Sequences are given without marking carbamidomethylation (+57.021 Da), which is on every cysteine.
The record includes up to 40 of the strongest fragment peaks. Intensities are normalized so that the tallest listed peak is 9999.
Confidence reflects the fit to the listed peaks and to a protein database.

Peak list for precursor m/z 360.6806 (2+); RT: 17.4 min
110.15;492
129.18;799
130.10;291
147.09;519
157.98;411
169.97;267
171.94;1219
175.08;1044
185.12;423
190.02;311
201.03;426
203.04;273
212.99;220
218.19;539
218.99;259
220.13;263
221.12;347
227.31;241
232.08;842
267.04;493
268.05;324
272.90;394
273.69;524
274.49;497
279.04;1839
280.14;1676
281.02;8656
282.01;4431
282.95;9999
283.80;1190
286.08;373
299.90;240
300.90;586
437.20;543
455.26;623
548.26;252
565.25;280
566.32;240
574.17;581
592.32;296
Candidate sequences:
* HQGGGHK (prob. 80%)
* another sequence or form (prob. 20%)
Fragment matches: {"y1-H2O": 129.18, "y1": 147.09, "b5": 437.20, "y5": 455.26, "y6-H2O": 565.25, "b6": 574.17}

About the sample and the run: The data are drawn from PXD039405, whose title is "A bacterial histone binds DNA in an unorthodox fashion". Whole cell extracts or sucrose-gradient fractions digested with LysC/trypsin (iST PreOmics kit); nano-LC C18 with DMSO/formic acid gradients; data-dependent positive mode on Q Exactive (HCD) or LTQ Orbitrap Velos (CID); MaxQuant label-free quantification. Sample details: organism: Bdellovibrio bacteriovorus; material: cells; extract: sucrose gradient top fraction (soluble cytosolic proteins); method: LTQ Orbitrap Velos, CID, 120 min stepped gradient. Proteins were digested with trypsin. Frag. method: CID. Low-resolution MS/MS; allow 0.5 m/z on fragment masses.